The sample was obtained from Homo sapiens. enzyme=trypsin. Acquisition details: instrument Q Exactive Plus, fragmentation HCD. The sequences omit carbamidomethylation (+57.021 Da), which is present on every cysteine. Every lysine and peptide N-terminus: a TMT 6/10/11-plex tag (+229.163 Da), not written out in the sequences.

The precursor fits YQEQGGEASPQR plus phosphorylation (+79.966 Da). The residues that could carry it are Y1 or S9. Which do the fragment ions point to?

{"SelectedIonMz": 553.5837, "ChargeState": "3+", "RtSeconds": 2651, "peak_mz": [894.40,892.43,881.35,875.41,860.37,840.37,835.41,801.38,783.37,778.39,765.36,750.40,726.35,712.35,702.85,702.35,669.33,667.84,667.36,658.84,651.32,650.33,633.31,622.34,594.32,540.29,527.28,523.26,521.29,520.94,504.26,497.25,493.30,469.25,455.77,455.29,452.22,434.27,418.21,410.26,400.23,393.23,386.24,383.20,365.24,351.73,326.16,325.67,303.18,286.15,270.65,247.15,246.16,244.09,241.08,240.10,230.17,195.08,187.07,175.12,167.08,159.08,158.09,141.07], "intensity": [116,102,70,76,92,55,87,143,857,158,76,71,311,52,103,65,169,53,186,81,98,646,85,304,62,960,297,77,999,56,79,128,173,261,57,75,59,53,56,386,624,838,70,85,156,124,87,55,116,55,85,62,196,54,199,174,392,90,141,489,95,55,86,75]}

There is a fit between b1 at 393.23, b2 at 521.29 and b3 at 650.33 and S9, and none between b1 at 393.23, b2 at 521.29 and b3 at 650.33 and Y1. Result: site S9, YQEQGGEAS[+79.9663]PQR.

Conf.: 99%
Peak labels: b2 (521.29) | y5-H3PO4 (540.29) | y8-H3PO4 (783.37) | b1 (393.23) | b3 (650.33) | y3 (400.23) | y1 (175.12) | whole tag (230.17) | y7-H3PO4 (726.35) | a3 (622.34) | y4-H3PO4 (469.25) | a2 (493.30) | y6-H3PO4 (669.33) | b4 (778.39) | a1 (365.24) | internal GE (187.07) | y2 (303.18) | b6 (892.43) | b5 (835.41) | y1-NH3 (158.09) | b3-NH3 (633.31) | y3-NH3 (383.20) | y5-H3PO4(2+) (270.65) | b2-NH3 (504.26) | b6-NH3 (875.41) | a4 (750.40) | y8 (881.35) | internal GE-CO (159.08) | y2-NH3 (286.15) | internal GGE (244.09)